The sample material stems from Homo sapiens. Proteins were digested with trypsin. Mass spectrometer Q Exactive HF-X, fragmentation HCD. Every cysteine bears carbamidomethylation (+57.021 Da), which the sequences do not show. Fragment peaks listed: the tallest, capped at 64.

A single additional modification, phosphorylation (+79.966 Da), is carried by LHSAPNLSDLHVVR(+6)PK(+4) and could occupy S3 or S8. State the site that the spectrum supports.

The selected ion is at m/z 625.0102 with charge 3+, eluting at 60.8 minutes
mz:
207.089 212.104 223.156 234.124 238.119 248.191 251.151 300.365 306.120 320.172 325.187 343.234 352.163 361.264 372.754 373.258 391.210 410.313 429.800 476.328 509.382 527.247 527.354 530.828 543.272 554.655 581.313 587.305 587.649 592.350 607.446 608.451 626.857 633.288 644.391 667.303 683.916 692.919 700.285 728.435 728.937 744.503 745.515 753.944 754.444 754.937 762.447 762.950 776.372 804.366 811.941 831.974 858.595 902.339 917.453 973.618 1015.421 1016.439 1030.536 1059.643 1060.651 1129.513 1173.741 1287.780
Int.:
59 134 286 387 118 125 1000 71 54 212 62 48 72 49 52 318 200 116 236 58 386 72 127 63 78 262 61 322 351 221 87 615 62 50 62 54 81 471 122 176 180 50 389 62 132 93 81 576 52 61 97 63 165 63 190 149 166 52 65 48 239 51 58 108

site: S3 | peptide: LHS(ph)APNLSDLHVVR(+6)PK(+4). Evidence: y12^2+ at 692.919, y13^2+ at 728.435 and y9 at 1060.651. Fits S3. Does not fit S8.

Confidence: very strong, 99%
What each peak is:
248.191	y2
410.313	y3
509.382	y4
608.451	y5
745.515	y6
373.258	y6^2+
858.595	y7
429.800	y7^2+
973.618	y8
1060.651	y9
530.828	y9^2+
1173.741	y10
1287.780	y11
644.391	y11^2+
692.919	y12^2+
728.435	y13^2+
811.941	y14^2+
251.151	b2
700.285	b6
1015.421	b9
633.288	b11^2+
683.916	y12-H2O^2+
762.950	y14-H3PO4^2+
320.172	b3-H3PO4
391.210	b4-H3PO4
917.453	b9-H3PO4
1030.536	b10-H3PO4
223.156	a2
592.350	p-H3PO4^3+
212.104	PN internal
325.187	PNL internal
361.264	VVR(+6) internal
527.247	PNLSD internal
728.937	y13^2+ 13C